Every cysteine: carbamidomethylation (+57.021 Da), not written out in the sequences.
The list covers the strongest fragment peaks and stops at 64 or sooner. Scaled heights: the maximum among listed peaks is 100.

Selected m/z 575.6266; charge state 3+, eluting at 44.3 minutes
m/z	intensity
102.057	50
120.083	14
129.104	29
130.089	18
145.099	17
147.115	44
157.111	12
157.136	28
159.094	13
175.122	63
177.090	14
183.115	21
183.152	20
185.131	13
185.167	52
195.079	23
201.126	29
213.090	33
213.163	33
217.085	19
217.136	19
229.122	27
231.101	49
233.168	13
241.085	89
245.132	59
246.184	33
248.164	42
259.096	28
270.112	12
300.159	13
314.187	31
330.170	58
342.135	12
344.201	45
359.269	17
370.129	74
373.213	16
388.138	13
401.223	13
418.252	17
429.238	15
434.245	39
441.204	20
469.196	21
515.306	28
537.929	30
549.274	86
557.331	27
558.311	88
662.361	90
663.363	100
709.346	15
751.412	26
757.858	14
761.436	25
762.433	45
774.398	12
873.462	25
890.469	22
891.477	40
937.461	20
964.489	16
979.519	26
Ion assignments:
147.115 y1 +K
373.213 y3 +PE
757.858 y12^2
130.089 y1-NH3
183.152 a2
Top hit: LPLDCHLM[Oxidation]IENPEK (confidence 0.60); something else (confidence 0.40)

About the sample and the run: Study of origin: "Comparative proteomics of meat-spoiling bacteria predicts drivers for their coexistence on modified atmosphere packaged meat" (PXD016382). Protein cleavage by trypsin. The fragmentation method was HCD, and the measurements were made on Q Exactive HF-X.